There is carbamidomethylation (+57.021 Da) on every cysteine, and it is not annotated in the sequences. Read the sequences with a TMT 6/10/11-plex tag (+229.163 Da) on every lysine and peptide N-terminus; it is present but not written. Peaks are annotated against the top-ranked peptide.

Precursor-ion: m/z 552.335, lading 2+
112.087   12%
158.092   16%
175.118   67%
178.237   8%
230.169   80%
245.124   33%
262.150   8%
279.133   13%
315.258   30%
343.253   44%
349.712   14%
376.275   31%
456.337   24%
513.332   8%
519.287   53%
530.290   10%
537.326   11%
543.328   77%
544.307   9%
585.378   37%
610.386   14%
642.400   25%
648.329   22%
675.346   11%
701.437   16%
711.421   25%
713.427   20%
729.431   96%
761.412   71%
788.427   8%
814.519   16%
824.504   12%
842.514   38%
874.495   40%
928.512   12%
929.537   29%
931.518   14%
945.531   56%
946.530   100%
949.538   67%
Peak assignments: [(175.118, "y1"), (262.150, "y2"), (519.287, "y5"), (648.329, "y6"), (761.412, "y7"), (343.253, "b1"), (456.337, "b2"), (585.378, "b3"), (642.400, "b4"), (729.431, "b5"), (842.514, "b6"), (158.092, "y1-NH3"), (245.124, "y2-NH3"), (711.421, "b5-H2O"), (824.504, "b6-H2O"), (315.258, "a1"), (701.437, "a5"), (814.519, "a6"), (543.328, "parent-H2O(2+)"), (112.087, "immonium R-NH3"), (230.169, "intact tag")]
Call: LLEGSISR, 99%
Calculated mass: 1102.6549 Da; Explained intensity: 63%; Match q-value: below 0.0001; Protein: Paralemmin-1 (PALM, A0ABI8A3Z7)

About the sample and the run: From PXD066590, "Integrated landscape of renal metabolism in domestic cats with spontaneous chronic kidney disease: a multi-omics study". Sample: Felis catus. Sample details: material: kidney cortex. Protease used: trypsin. MS/MS acquired on Orbitrap Fusion Lumos.